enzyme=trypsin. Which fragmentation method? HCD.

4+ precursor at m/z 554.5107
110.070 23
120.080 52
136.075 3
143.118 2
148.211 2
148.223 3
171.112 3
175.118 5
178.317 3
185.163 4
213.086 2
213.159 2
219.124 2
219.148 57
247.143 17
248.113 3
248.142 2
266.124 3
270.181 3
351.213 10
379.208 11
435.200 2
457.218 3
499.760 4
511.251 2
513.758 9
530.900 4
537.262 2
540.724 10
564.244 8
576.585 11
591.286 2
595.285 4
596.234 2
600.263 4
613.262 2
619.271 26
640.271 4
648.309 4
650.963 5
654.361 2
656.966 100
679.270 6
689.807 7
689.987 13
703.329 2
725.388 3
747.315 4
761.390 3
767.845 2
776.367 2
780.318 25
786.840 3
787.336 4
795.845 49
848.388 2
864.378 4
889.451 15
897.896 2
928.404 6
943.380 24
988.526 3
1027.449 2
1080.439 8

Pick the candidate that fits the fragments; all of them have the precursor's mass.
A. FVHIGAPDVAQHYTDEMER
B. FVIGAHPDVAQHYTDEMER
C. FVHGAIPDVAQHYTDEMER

Candidate B, FVIGAHPDVAQHYTDEMER.

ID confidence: 99%
Assignments: 175.118 [y1] | 435.200 [y3] | 564.244 [y4] | 679.270 [y5] | 780.318 [y6] | 943.380 [y7] | 1080.439 [y8] | 540.724 [y8²⁺] | 640.271 [y10²⁺] | 689.807 [y11²⁺] | 747.315 [y12²⁺] | 795.845 [y13²⁺] | 530.900 [y13³⁺] | 864.378 [y14²⁺] | 576.585 [y14³⁺] | 600.263 [y15³⁺] | 928.404 [y16²⁺] | 619.271 [y16³⁺] | 656.966 [y17³⁺] | 689.987 [y18³⁺] | 247.143 [b2] | 596.234 [y9-NH3²⁺] | 786.840 [y13-H2O²⁺] | 787.336 [y13-NH3²⁺] | 219.148 [a2] | 143.118 [int. IG-CO] | 171.112 [int. IG] | 185.163 [int. VI-CO] | 213.086 [int. PD] | 213.159 [int. VI] | 266.124 [int. QH] | 270.181 [int. VIG] | 379.208 [int. IGAH] | 511.251 [int. PDVAQ] | 648.309 [int. PDVAQH] | 110.070 [Imm-H] | 120.080 [Imm-F] | 136.075 [Imm-Y]